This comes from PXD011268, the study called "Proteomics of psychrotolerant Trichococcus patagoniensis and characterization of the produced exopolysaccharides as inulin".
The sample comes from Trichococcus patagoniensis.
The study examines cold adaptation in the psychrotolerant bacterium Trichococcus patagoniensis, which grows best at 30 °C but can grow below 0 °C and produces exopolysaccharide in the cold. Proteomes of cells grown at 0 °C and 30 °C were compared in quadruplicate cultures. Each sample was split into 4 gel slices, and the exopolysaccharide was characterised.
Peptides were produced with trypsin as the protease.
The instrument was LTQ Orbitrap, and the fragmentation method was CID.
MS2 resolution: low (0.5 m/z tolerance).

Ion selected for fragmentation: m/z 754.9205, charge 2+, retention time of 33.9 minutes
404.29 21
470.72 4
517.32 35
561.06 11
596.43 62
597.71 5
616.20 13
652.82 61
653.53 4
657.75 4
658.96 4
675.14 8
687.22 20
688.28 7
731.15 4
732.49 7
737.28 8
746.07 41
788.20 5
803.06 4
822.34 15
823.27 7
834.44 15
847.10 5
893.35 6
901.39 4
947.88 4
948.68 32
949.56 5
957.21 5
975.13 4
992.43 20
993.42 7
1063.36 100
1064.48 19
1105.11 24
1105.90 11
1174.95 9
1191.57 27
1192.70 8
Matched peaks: 404.29 y4+, 517.32 y5+ +I, 616.20 y6+ +V, 687.22 y7+ +A, 834.44 y8+ +F, 948.68 y9+ +N, 1063.36 y10+ +D, 1191.57 y11+ +K, 596.43 y11++, 652.82 y12++ +I, 561.06 b5+, 675.14 b6+ +N, 822.34 b7+ +F, 893.35 b8+ +A, 992.43 b9+ +V, 746.07 precursor-H2O++, 688.28 y7+ 13C, 823.27 b7+ 13C, 949.56 y9+ 13C, 993.42 b9+ 13C, 1064.48 y10+ 13C, 1192.70 y11+ 13C
Possible peptides:
* GFIKDNFAVIGTAR (99%)
Modified residues: none
Calculated monoisotopic mass: 1507.8147 Da
Bonds covered: 9 of 13
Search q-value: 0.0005
From protein: Glucose-6-phosphate 1-dehydrogenase (zwf, A0A2T5ILC9)
Protein's organism: Trichococcus patagoniensis